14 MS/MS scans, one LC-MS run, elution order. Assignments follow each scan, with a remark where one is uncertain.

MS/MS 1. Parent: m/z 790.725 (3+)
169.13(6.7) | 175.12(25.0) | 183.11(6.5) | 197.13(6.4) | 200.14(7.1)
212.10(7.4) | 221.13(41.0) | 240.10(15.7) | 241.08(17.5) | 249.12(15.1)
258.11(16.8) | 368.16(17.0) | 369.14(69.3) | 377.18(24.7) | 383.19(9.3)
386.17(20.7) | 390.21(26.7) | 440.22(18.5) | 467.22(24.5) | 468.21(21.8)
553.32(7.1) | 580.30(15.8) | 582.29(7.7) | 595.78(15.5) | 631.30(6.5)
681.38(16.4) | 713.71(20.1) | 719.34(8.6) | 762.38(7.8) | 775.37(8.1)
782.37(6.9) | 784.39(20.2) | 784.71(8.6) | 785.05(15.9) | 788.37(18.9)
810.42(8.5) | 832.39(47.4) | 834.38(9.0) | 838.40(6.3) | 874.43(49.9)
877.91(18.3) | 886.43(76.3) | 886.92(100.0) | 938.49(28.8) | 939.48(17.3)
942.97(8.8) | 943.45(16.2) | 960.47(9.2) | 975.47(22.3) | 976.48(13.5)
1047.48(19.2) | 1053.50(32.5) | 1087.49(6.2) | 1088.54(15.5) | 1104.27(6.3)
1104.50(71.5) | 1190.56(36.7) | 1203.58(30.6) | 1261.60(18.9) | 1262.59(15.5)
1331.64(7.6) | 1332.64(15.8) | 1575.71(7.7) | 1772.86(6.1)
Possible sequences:
1) QEQVIPVADQAHDQEQIQHR via the M+1 peak (99%)
Calculated monoisotopic mass: 2368.1520 Da
Organism: Mytilus edulis
Measured neutral mass: 2369.153 Da (M+1 peak)
Marked peaks: 169.13 [int(PV-CO)], 175.12 [y1], 197.13 [int(PV)], 240.10 [b2-H2O], 241.08 [b2-NH3], 258.11 [b2], 368.16 [b3-H2O], 369.14 [b3-NH3], 383.19 [int(PVAD)], 386.17 [b3], 467.22 [b4-H2O], 468.21 [b4-NH3], 553.32 [y4], 580.30 [b5-H2O], 595.78 [y9^2], 631.30 [y10^2], 681.38 [y5], 784.39 [precursor-H2O^3], 784.71 [precursor-NH3^3], 785.05 [precursor-NH3^3 M+1], 788.37 [y13^2], 810.42 [y6], 877.91 [y15-NH3^2], 886.43 [y15^2], 886.92 [y15^2 M+1], 938.49 [y7], 942.97 [y16^2], 1053.50 [y8], 1190.56 [y9], 1261.60 [y10], 1575.71 [y13]

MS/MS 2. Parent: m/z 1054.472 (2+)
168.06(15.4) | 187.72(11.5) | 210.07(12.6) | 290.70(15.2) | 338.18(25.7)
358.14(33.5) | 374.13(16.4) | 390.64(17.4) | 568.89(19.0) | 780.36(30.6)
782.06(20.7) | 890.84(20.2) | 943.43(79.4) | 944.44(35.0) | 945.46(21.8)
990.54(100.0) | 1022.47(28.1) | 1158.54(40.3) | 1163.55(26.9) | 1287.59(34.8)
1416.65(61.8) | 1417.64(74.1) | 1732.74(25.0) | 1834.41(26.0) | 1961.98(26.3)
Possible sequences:
1) EVM(ox)SDLEESKYQNAEYR via the M+1 peak (90%)
Calculated monoisotopic mass: 2105.9212 Da
Organism: Mytilus edulis
Measured neutral mass: 2106.929 Da (M+1 peak)
Marked peaks: 338.18 [y2], 358.14 [b3-H2O], 780.36 [y6], 943.43 [y7], 1158.54 [y9], 1287.59 [y10], 1416.65 [y11], 1417.64 [y11 M+1]

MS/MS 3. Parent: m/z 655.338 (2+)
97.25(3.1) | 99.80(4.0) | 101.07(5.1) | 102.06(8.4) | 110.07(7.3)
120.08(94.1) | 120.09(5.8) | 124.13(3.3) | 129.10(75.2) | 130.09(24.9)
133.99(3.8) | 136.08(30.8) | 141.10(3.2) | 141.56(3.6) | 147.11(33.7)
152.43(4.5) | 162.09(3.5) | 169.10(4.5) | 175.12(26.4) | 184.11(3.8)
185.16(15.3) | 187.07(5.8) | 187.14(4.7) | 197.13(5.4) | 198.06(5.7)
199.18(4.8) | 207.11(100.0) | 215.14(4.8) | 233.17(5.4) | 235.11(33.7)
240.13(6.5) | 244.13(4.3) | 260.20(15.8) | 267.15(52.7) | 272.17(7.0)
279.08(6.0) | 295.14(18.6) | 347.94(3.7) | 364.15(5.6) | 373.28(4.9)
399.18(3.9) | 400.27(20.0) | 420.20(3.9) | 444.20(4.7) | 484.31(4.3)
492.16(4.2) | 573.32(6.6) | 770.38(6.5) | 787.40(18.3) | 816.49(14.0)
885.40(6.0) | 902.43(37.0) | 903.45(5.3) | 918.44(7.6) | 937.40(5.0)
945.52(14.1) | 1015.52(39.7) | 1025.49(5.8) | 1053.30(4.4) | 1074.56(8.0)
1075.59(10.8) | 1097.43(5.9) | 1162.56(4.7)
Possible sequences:
1) SFEEGEKEILK via the M+1 peak (99%)
Calculated monoisotopic mass: 1307.6609 Da
Organism: Mytilus edulis
Measured neutral mass: 1308.661 Da (M+1 peak)
Marked peaks: 102.06 [imm(E)], 120.08 [imm(F)], 129.10 [y1-H2O], 130.09 [y1-NH3], 147.11 [y1], 207.11 [a2], 235.11 [b2], 260.20 [y2], 364.15 [b3], 373.28 [y3], 484.31 [y4-H2O], 816.49 [y7], 945.52 [y8], 1074.56 [y9], 1162.56 [b10]

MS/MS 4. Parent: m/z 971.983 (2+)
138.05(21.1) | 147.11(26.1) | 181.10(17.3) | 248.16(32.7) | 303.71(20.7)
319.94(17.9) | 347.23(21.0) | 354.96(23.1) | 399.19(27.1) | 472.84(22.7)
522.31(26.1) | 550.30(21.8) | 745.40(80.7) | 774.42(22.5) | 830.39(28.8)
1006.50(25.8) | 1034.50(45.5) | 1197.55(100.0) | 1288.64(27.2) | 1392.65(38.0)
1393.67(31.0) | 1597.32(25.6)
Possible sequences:
1) LGIEHGTYYYPTAEVTK via the M+1 peak (90%)
Calculated monoisotopic mass: 1940.9520 Da
Measured neutral mass: 1941.951 Da (M+1 peak)
Marked peaks: 147.11 [y1], 248.16 [y2], 347.23 [y3], 399.19 [int(PTAE)], 550.30 [b5], 745.40 [y7], 1034.50 [b9], 1197.55 [b10], 1392.65 [y12]

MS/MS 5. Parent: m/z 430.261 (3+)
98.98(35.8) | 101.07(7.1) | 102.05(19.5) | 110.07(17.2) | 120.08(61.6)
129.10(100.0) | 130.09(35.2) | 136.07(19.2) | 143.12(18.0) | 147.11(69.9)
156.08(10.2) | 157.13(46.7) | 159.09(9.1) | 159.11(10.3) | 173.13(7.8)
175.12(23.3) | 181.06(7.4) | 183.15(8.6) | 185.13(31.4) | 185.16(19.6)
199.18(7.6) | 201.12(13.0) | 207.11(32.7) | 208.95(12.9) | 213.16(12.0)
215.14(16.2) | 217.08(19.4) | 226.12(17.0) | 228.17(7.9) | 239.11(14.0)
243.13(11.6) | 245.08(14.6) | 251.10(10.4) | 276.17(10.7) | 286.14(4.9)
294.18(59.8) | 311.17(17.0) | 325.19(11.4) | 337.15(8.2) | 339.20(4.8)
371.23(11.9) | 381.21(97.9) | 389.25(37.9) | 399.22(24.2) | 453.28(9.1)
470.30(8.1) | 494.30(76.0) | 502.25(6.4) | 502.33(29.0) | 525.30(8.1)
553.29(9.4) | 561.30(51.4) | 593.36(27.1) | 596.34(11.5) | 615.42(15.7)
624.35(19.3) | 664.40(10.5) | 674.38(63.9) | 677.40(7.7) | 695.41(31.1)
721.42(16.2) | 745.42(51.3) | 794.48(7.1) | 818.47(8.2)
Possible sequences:
1) VKLEPGAVISFK via the M+1 peak (99%)
Calculated monoisotopic mass: 1286.7598 Da
Organism: Mytilus edulis
Measured neutral mass: 1287.761 Da (M+1 peak)
Marked peaks: 102.05 [imm(E)], 120.08 [imm(F)], 129.10 [y1-H2O], 130.09 [y1-NH3], 147.11 [y1], 226.12 [int(PGA)], 228.17 [b2], 276.17 [y2-H2O], 294.18 [y2], 325.19 [int(PGAV)], 339.20 [b7-H2O^2], 371.23 [int(KLE)], 381.21 [y3], 470.30 [b4], 494.30 [y4], 525.30 [int(PGAVIS)], 593.36 [y5], 664.40 [y6], 677.40 [b7-H2O], 695.41 [b7], 721.42 [y7], 794.48 [b8], 818.47 [y8]

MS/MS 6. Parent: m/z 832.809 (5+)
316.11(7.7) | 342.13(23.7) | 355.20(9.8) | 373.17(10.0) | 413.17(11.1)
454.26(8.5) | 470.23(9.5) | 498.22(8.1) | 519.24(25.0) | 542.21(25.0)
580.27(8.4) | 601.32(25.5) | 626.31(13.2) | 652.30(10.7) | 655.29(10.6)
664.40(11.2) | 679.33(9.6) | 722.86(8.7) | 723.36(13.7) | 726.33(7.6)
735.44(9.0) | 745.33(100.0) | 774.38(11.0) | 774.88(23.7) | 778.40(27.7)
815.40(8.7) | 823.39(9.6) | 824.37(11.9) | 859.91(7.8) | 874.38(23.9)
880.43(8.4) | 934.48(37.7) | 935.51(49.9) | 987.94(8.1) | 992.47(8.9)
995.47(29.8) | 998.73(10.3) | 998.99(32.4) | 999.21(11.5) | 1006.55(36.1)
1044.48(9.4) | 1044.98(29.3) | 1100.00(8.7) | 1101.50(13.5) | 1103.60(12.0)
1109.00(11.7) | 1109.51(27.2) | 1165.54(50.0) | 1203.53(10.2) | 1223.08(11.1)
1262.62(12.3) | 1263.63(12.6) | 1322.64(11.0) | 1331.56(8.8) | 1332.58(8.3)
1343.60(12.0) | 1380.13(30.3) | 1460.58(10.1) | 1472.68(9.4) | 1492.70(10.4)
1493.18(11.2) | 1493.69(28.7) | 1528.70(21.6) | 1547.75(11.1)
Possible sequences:
1) APPSSPEKPLVAPEDAEIIEIEEKKEEAEQEPEENEK via the M+2 peak (90%)
Calculated monoisotopic mass: 4157.0063 Da
Organism: Mytilus edulis
Measured neutral mass: 4159.009 Da (M+2 peak)
Marked peaks: 316.11 [int(EDA)], 342.13 [int(PED)], 355.20 [int(PEK)], 373.17 [y6^2], 413.17 [int(APED)], 498.22 [int(PSSPE)], 519.24 [y4], 542.21 [int(PEDAE)], 626.31 [int(PSSPEK)], 664.40 [int(PEKPLV)], 745.33 [y6], 874.38 [y7], 987.94 [y16^2], 995.47 [y25^3], 1044.48 [y17^2], 1044.98 [y17^2 M+1], 1100.00 [y18-H2O^2], 1103.60 [b11], 1109.00 [y18^2], 1165.54 [y19^2], 1331.56 [y11], 1460.58 [y12], 1492.70 [y25^2]

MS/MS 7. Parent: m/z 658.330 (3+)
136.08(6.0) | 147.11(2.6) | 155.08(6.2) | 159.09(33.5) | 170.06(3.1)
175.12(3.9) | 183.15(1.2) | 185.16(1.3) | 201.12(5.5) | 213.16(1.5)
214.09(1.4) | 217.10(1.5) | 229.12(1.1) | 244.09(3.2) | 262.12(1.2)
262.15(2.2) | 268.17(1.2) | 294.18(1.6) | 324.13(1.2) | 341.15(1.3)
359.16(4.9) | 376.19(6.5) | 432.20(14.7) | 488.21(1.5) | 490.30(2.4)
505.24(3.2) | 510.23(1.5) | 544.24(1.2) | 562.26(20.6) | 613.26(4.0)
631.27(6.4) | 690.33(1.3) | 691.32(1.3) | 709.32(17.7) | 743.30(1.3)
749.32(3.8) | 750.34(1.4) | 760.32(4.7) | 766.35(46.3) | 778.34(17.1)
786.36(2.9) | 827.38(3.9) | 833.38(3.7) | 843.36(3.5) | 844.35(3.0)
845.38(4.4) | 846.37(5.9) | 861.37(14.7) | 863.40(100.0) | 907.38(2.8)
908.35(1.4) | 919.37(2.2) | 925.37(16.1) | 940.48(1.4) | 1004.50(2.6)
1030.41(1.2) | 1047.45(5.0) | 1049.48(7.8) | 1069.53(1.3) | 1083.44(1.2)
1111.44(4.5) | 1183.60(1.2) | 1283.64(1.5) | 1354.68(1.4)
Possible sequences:
1) FNDGAIATLEIHDEDALK via the M+1 peak (90%)
Calculated monoisotopic mass: 1970.9585 Da
Measured neutral mass: 1971.968 Da (M+1 peak)
Marked peaks: 147.11 [y1], 262.12 [b2], 690.33 [y6], 827.38 [y7], 940.48 [y8], 1069.53 [y9], 1283.64 [y11], 1354.68 [y12]

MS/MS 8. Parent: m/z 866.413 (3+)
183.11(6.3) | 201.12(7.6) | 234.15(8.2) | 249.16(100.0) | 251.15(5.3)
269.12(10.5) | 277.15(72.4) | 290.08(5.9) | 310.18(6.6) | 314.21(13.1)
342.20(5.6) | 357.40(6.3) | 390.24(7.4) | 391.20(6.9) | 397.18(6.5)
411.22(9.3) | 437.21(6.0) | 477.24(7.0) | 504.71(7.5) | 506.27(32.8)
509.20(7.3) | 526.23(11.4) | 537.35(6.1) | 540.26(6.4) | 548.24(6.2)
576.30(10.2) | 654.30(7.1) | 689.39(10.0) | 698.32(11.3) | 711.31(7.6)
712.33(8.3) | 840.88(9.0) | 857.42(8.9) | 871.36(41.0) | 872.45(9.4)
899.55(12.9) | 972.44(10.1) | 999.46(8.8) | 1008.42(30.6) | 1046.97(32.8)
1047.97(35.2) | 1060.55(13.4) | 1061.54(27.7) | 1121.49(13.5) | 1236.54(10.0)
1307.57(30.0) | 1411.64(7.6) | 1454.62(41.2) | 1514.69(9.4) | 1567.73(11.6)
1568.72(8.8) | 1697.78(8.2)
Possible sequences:
1) IYLNPGNQELFADIHC(cam)NGETYK via the M+1 peak (98%)
Calculated monoisotopic mass: 2595.2064 Da
Organism: Mytilus edulis
Measured neutral mass: 2596.217 Da (M+1 peak)
Marked peaks: 249.16 [a2], 251.15 [int(IH)], 269.12 [int(NPG)], 277.15 [b2], 310.18 [y2], 390.24 [b3], 391.20 [int(YLN)], 397.18 [int(PGNQ)], 411.22 [y3], 504.71 [y8^2], 526.23 [int(PGNQE)], 540.26 [y4], 654.30 [y11^2], 871.36 [y7], 1008.42 [y8], 1046.97 [y18^2], 1121.49 [y9], 1236.54 [y10], 1307.57 [y11], 1454.62 [y12], 1567.73 [y13]

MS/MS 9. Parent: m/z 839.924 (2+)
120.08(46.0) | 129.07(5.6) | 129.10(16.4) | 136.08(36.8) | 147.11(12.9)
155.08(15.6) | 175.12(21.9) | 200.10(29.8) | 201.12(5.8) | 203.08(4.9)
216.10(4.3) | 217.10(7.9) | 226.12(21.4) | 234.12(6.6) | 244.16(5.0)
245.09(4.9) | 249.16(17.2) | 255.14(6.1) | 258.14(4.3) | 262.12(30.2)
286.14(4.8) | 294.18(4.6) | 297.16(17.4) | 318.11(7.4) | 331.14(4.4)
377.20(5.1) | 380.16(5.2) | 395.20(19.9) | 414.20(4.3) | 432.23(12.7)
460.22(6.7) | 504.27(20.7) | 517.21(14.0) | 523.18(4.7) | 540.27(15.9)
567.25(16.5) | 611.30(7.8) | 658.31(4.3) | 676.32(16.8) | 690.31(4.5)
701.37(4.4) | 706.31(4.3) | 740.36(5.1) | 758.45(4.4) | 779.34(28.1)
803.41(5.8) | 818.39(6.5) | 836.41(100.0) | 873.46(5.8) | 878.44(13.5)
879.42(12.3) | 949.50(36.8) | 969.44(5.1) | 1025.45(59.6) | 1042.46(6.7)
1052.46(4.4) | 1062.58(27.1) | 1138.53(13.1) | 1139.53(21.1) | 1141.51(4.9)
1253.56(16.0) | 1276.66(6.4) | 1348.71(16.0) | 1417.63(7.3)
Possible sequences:
1) GAAMADVILPGAAYTEK via the M+1 peak (90%)
Calculated monoisotopic mass: 1676.8444 Da
Measured neutral mass: 1677.833 Da (M+1 peak)
Marked peaks: 129.07 [b2], 129.10 [y1-H2O], 136.08 [imm(Y)], 147.11 [y1], 200.10 [b3], 226.12 [int(PGA)], 258.14 [y2-H2O], 286.14 [int(ADV)], 297.16 [int(PGAA)], 318.11 [int(MAD)], 331.14 [b4], 377.20 [y3], 460.22 [int(PGAAY)], 517.21 [b6], 540.27 [y4], 611.30 [y5], 836.41 [y8], 949.50 [y9], 1062.58 [y10]

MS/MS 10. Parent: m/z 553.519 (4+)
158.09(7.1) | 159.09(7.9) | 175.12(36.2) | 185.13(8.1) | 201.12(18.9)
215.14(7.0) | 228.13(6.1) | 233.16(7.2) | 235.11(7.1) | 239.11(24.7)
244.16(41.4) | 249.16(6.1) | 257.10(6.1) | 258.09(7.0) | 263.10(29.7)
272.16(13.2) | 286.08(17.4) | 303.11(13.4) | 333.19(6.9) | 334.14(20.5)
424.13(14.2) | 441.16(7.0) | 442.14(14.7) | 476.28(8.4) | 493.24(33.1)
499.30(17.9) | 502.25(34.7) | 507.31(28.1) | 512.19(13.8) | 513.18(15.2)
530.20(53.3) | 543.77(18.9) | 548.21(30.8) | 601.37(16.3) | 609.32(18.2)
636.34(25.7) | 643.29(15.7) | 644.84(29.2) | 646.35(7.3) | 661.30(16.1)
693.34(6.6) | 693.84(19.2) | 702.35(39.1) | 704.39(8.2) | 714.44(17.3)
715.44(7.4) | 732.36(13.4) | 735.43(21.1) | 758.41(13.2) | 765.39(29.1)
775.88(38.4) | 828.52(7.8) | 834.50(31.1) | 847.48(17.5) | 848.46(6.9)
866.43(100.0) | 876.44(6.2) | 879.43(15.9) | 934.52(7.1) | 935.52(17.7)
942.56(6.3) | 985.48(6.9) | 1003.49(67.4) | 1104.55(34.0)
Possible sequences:
1) QC(pam)SSAIFDALTHTEEGFKR (75%)
Measured neutral mass: 2210.047 Da
Marked peaks: 158.09 [y1-NH3], 175.12 [y1], 185.13 [int(AI)], 215.14 [int(LT)], 235.11 [int(FD-CO)], 239.11 [int(TH)], 263.10 [int(FD)], 272.16 [int(SAI)], 286.08 [b2-NH3], 303.11 [b2], 333.19 [int(GFK)], 334.14 [int(FDA)], 493.24 [y8-H2O^2], 502.25 [y8^2], 507.31 [y4], 530.20 [b5-H2O], 543.77 [y9-H2O^2], 548.21 [b5], 609.32 [y10^2], 636.34 [y5], 643.29 [b6-H2O], 644.84 [y11^2], 661.30 [b6], 693.34 [y12-H2O^2], 693.84 [y12-NH3^2], 702.35 [y12^2], 765.39 [y6], 775.88 [y13^2], 866.43 [y7], 985.48 [y8-H2O], 1003.49 [y8], 1104.55 [y9]

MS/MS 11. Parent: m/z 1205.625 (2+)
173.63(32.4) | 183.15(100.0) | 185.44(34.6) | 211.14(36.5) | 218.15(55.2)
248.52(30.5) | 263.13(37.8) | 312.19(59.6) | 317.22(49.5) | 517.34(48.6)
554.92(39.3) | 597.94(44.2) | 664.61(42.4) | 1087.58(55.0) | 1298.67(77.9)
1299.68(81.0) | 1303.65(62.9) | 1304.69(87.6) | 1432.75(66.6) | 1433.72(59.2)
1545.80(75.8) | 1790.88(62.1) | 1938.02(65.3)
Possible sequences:
1) VYPITQFQESEVNQASASLVAK via the M+1 peak (45%)
2) VYPITQFQESEVN(deam)QASASLVAK (10%)
A deamidated peptide is hard to tell from a heavier isotope of the unmodified one.
Measured neutral mass: 2409.235 Da (M+1 peak)
Marked peaks under the best match: 218.15 [y2], 263.13 [b2], 317.22 [y3], 517.34 [y5], 1432.75 [y14]

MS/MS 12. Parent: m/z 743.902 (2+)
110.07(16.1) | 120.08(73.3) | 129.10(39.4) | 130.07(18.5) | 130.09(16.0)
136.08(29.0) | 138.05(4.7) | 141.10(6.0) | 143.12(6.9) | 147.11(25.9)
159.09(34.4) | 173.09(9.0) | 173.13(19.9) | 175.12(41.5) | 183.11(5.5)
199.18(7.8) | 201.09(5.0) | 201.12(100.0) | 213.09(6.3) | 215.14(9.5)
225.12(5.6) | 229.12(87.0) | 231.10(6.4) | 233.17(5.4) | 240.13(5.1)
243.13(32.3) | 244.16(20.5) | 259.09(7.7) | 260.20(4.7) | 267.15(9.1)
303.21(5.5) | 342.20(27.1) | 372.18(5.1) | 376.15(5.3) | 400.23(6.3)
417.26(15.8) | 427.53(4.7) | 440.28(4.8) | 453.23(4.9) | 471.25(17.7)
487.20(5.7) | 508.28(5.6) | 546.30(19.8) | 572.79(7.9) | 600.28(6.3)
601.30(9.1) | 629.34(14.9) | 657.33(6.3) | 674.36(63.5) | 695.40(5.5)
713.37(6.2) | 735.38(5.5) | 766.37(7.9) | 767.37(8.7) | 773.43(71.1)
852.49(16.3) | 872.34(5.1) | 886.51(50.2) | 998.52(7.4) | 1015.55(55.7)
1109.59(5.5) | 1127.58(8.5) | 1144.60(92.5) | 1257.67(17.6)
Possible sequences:
1) DLIEELVQENKR via the M+1 peak (99%)
Calculated monoisotopic mass: 1484.7835 Da
Organism: Mytilus edulis
Measured neutral mass: 1485.789 Da (M+1 peak)
Marked peaks: 175.12 [y1], 201.12 [a2], 215.14 [int(IE-CO)], 225.12 [int(IE-H2O)], 229.12 [b2], 231.10 [int(EE-CO)], 243.13 [int(IE)], 259.09 [int(EE)], 303.21 [y2], 342.20 [b3], 372.18 [int(IEE)], 400.23 [y3-NH3], 417.26 [y3], 453.23 [b4-H2O], 471.25 [b4], 508.28 [y8^2], 546.30 [y4], 572.79 [y9^2], 600.28 [b5], 629.34 [y10^2], 657.33 [y5-NH3], 674.36 [y5], 713.37 [b6], 773.43 [y6], 886.51 [y7], 998.52 [y8-NH3], 1015.55 [y8], 1127.58 [y9-NH3], 1144.60 [y9], 1257.67 [y10]

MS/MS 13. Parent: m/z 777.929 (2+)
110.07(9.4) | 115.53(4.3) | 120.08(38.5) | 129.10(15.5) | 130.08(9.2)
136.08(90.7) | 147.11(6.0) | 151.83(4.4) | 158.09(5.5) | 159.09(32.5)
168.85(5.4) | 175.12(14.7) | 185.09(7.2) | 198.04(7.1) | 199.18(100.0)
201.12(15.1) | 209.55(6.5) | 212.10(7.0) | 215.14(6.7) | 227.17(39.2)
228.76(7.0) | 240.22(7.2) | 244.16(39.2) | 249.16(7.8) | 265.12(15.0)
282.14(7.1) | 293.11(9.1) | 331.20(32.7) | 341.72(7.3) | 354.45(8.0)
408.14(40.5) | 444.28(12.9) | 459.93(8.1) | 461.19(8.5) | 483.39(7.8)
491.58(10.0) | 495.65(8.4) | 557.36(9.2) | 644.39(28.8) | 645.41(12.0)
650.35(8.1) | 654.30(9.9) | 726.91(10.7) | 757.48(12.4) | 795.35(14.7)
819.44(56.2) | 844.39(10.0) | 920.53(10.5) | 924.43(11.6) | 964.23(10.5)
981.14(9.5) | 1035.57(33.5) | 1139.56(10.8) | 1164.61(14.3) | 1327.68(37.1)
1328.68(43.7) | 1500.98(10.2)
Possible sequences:
1) LIYEDYISILSPK via the M+1 peak (99%)
Calculated monoisotopic mass: 1552.8389 Da
Organism: Mytilus edulis
Measured neutral mass: 1553.843 Da (M+1 peak)
Marked peaks: 129.10 [y1-H2O], 130.08 [y1-NH3], 136.08 [imm(Y)], 147.11 [y1], 185.09 [int(SP)], 199.18 [a2], 201.12 [int(IS)], 227.17 [b2], 244.16 [y2], 265.12 [int(YE-CO)], 293.11 [int(YE)], 331.20 [y3], 408.14 [int(YED)], 444.28 [y4], 557.36 [y5], 644.39 [y6], 757.48 [y7], 920.53 [y8], 1035.57 [y9], 1164.61 [y10], 1327.68 [y11], 1328.68 [y11 M+1]

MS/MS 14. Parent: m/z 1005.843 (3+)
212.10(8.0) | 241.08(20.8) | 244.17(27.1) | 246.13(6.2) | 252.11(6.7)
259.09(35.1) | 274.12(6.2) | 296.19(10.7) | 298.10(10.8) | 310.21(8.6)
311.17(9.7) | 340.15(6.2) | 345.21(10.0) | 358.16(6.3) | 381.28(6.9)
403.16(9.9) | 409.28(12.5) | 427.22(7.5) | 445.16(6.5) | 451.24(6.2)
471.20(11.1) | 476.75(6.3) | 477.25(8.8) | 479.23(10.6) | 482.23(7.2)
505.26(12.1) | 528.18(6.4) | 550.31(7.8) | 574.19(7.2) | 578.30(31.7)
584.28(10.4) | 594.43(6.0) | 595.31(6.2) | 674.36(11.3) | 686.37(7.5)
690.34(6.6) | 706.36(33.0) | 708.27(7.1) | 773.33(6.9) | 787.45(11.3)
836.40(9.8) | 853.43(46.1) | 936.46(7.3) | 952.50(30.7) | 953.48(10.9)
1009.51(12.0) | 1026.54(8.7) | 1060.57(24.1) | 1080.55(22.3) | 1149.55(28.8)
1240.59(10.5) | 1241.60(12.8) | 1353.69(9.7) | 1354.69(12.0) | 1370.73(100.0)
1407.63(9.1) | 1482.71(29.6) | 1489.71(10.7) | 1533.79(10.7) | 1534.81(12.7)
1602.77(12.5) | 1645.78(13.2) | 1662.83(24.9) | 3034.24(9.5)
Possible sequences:
1) HNNLVQFVGAC(cam)LEYPNVC(cam)LLSE(me)VTPK (85%)
Calculated monoisotopic mass: 3014.4994 Da
Organism: Mytilus edulis
Measured neutral mass: 3014.507 Da
Marked peaks: 212.10 [int(PN)], 244.17 [y2], 246.13 [int(C(cam)L-CO)], 252.11 [b2], 274.12 [int(C(cam)L)], 311.17 [int(PNV)], 345.21 [y3], 403.16 [int(C(cam)LE)], 427.22 [b7^2], 451.24 [a4], 471.20 [int(PNVC(cam))], 476.75 [b8^2], 479.23 [b4], 505.26 [b9^2], 550.31 [a5], 578.30 [b5], 584.28 [int(PNVC(cam)L)], 674.36 [y6], 706.36 [b6], 787.45 [y7], 836.40 [b7-NH3], 853.43 [b7], 952.50 [b8], 1009.51 [b9], 1060.57 [y9], 1080.55 [b10], 1240.59 [b11], 1241.60 [b11 M+1], 1353.69 [b12], 1354.69 [b12 M+1], 1370.73 [y12], 1482.71 [b13], 1533.79 [y13], 1645.78 [b14], 1662.83 [y14]

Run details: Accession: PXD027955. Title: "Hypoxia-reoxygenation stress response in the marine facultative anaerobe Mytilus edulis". The sample analysed here came from Mytilus edulis. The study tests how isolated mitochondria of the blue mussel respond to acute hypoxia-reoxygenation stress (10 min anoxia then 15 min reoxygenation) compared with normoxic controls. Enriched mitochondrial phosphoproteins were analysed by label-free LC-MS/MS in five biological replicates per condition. Recorded for this sample: material: digestive gland mitochondria; extract: phosphoprotein enrichment; treatment: normoxic control. For digestion, trypsin was used. Acquisition instrument: Q Exactive.